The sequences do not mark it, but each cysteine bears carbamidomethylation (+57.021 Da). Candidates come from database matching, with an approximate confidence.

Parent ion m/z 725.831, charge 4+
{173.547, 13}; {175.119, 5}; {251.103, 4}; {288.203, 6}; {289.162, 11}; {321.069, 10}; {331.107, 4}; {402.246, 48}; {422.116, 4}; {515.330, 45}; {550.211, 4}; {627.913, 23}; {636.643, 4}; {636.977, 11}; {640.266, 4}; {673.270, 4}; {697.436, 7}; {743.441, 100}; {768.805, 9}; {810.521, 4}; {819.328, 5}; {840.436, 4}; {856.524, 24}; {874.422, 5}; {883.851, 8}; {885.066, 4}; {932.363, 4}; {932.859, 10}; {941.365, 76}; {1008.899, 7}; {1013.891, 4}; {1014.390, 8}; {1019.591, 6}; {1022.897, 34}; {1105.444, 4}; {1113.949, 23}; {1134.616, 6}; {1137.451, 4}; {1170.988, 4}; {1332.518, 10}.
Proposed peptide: CCTKPESERMPCTEDYLS[Formyl]LILNR, probability 90%
Mods: formylation on S18
Formula: C119H194N34O42S4
Theoretical neutral mass: 2899.2973 Da
Share of listed intensity explained: 80%
Bonds covered: 15 of 22
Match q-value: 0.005
Taxon: Bos taurus
Observed mass: 2899.295 Da
Stretches of unproven order: P5-E8, R9-M10, P11-C12, S18-L19
Ions assigned:
| m/z | ion |
|---|---|
| 175.119 | y1 |
| 289.162 | y2 |
| 402.246 | y3 |
| 515.330 | y4 |
| 743.441 | y6 |
| 856.524 | y7 |
| 1019.591 | y8 |
| 1134.616 | y9 |
| 636.977 | y15+++ |
| 321.069 | b2 |
| 422.116 | b3 |
| 550.211 | b4 |
| 640.266 | b10++ |
| 768.805 | b12++ |
| 819.328 | b13++ |
| 883.851 | b14++ |
| 941.365 | b15++ |
| 627.913 | b15+++ |
| 1022.897 | b16++ |
| 932.363 | b15-H2O++ |
| 932.859 | b15-NH3++ |
| 1013.891 | b16-H2O++ |
| 1014.390 | b16-NH3++ |

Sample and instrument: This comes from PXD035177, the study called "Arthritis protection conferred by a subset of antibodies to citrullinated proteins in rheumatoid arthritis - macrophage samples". Taxon: Mus musculus. The sample: material: macrophage protein extract; treatment: LPS stimulation overnight; dose: 500 ng/ml LPS; extract: immunoprecipitation with biotinylated monoclonal antibody. Proteins were cut into peptides with trypsin. The instrument in this experiment was Orbitrap Fusion Lumos; ions were fragmented by HCD.